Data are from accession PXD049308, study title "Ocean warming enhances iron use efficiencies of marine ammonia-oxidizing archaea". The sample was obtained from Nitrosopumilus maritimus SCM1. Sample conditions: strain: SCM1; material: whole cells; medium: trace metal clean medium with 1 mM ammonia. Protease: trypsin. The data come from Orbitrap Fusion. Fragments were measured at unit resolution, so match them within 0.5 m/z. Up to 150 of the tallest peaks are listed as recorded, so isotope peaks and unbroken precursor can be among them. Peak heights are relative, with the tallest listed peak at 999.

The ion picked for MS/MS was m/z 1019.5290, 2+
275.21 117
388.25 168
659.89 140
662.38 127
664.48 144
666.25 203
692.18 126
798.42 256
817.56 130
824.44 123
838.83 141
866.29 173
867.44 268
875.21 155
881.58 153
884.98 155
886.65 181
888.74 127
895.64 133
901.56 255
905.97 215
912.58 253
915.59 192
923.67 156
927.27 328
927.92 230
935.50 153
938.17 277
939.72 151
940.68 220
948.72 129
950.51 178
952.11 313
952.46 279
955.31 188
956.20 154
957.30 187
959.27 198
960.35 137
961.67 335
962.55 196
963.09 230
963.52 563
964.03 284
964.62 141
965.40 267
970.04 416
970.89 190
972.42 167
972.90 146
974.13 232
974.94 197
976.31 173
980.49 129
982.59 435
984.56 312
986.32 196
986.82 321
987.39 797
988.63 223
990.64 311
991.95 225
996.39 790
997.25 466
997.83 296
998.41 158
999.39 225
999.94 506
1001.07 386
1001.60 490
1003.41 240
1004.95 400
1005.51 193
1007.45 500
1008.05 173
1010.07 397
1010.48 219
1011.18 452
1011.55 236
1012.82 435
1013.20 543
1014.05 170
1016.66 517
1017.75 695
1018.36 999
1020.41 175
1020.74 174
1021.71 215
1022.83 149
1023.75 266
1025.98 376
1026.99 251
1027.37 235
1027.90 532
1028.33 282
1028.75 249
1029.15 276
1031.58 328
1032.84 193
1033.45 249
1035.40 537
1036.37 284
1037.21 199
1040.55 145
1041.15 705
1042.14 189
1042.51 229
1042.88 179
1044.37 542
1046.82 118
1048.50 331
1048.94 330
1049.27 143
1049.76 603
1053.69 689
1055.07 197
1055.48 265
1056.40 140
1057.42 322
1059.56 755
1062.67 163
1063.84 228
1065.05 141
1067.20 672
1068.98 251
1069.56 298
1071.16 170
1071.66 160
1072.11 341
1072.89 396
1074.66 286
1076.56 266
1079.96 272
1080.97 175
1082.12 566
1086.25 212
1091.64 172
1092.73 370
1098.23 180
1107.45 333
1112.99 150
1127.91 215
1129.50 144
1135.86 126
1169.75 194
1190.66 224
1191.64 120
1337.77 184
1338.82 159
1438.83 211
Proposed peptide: QIDDQTFVQGLEYLIQK
ID confidence: 90%
Monoisotopic mass: 2037.0419 Da
Protein: Secreted periplasmic Zn-dependent protease (Nmar_1647, A9A1M8)
Location: 510-526
Explained peaks:
m/z 275.21: y2
m/z 388.25: y3
m/z 664.48: y5
m/z 963.52: y8
m/z 1010.48: parent-H2O 2+
m/z 1091.64: y9
m/z 1190.66: y10
m/z 1191.64: y10 13C
m/z 1337.77: y11
m/z 1338.82: y11 13C
m/z 1438.83: y12